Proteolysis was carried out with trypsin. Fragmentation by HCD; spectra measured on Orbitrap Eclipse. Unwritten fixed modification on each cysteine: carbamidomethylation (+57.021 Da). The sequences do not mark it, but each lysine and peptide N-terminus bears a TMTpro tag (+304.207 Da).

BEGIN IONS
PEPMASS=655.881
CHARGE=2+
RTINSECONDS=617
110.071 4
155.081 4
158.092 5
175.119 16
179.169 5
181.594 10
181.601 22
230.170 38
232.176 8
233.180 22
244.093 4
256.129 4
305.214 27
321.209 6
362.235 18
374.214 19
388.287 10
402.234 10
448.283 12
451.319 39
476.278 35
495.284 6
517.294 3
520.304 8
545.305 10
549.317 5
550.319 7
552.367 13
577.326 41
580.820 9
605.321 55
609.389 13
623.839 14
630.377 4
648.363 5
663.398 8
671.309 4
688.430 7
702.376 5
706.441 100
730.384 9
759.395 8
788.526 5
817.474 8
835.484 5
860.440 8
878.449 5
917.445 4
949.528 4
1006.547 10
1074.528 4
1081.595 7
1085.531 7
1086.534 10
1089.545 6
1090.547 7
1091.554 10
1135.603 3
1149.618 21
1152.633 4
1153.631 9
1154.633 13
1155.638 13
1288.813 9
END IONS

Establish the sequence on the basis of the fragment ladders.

The uncharged mass of the precursor at m/z 655.881 (2+) is 1309.747 Da.

The y ions, taken from the C-terminus, build up from water plus a proton (19.018):
y1 451.319: +432.301 = K(+304.21)
y2 552.367: +101.048 = T
y3 609.389: +57.022 = G
y4 706.441: +97.052 = P
y5 835.484: +129.043 = E
y6 949.528: +114.044 = N
What is left from the last y ion to MH+: 361.23 = G with the terminal +304.21

With a proton (1.007) as the starting point, the b ladder from the N-terminus reads:
b1 362.235: +361.228 = G with the terminal +304.21
b2 476.278: +114.043 = N
b3 605.321: +129.043 = E
b4 702.376: +97.055 = P
b5 759.395: +57.019 = G
b6 860.440: +101.045 = T
Going from the last b ion to the whole peptide (MH+ minus water): 432.30 = K(+304.21)

The peptide that matches is GNEPGTK, with a calculated mass of 1309.749 Da.

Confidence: 0.99
Peak annotations: y1 at 451.319; y2 at 552.367; y3 at 609.389; y4 at 706.441; y5 at 835.484; y6 at 949.528; b1 at 362.235; b2 at 476.278; b3 at 605.321; b4 at 702.376; b5 at 759.395; b6 at 860.440; y4-H2O at 688.430; y5-H2O at 817.474; a2 at 448.283; a3 at 577.326; internal PG at 155.081; internal NE at 244.093; internal PGT at 256.129; whole tag at 305.214